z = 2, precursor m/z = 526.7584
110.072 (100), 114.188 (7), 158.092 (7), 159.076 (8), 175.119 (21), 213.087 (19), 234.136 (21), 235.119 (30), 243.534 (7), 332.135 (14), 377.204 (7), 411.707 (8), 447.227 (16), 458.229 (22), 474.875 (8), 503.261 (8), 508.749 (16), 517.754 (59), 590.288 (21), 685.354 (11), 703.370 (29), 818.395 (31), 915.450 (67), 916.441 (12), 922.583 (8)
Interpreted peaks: {"y_1": 175.12, "y_4": 503.26, "y_5": 590.29, "y_6": 703.37, "y_7": 818.40, "y_8": 915.45, "y_8 2+": 458.23, "b_2": 235.12, "y_1-NH3": 158.09, "y_6-H2O": 685.35, "b_3-H2O": 332.14, "precursor-H2O 2+": 517.75, "internal SA": 159.08, "internal PD": 213.09, "imm. H": 110.07}
Potential peptides: {"HPDISAQER": "confident, 99%"}
Monoisotopic mass: 1051.5047 Da; Backbone bonds with an ion: 6 of 8; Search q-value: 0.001; Protein: Lanosterol synthase (Lss, P48450); Position in protein: 665-673; Species: Rattus norvegicus; Order not shown by the fragments: A6-E8

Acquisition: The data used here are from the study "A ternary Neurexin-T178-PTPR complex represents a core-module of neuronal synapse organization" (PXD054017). Species listed for the study: Mus musculus and Rattus norvegicus. Sample conditions: genotype: T178B knockdown (shRNA); treatment: affinity purification with anti-PTPRS; method: Q Exactive HF-X, HCD top25. Digestion was done with trypsin.